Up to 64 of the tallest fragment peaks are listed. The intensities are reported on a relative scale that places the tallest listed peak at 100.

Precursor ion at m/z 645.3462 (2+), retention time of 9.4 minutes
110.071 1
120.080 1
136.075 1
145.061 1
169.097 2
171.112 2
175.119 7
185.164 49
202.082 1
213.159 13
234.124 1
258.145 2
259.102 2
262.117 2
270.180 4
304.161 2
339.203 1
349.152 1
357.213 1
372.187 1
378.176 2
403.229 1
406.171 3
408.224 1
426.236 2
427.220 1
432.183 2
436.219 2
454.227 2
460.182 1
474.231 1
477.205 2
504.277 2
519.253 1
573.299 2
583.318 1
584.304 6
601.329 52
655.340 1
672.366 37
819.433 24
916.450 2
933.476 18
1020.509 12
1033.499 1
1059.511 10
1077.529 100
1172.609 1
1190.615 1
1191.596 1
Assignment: VIGSNFAPTVER (prob. 0.99)
Calculated monoisotopic mass: 1288.6776 Da
Precursor error: +0.2 ppm
Share of listed intensity explained: 95%
Neutral mass: 1288.678 Da
Residues the ladder does not order: none
Peak labels:
ion	m/z
imm F	120.080
internal-GS	145.061
internal-AP	169.097
internal-IG	171.112
y(1)	175.119
a(2)	185.164
internal-SN	202.082
b(2)	213.159
internal-NF-CO	234.124
internal-IGS	258.145
internal-GSN	259.102
internal-NF	262.117
b(3)	270.180
y(2)	304.161
b(4)-H2O	339.203
internal-SNF	349.152
b(4)	357.213
internal-IGSN	372.187
y(3)	403.229
internal-GSNF	406.171
internal-PTVE	427.220
b(5)-NH3	454.227
y(4)	504.277
y(5)-H2O	583.318
y(5)-NH3	584.304
y(5)	601.329
y(6)-NH3	655.340
y(6)	672.366
y(7)	819.433
y(8)-NH3	916.450
y(8)	933.476
y(9)	1020.509
y(10)-H2O	1059.511
y(10)	1077.529
y(11)-H2O	1172.609
y(11)	1190.615

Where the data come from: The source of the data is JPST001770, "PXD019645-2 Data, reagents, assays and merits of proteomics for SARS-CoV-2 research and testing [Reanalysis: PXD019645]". Protease: trypsin. The instrument used was Orbitrap Fusion Lumos.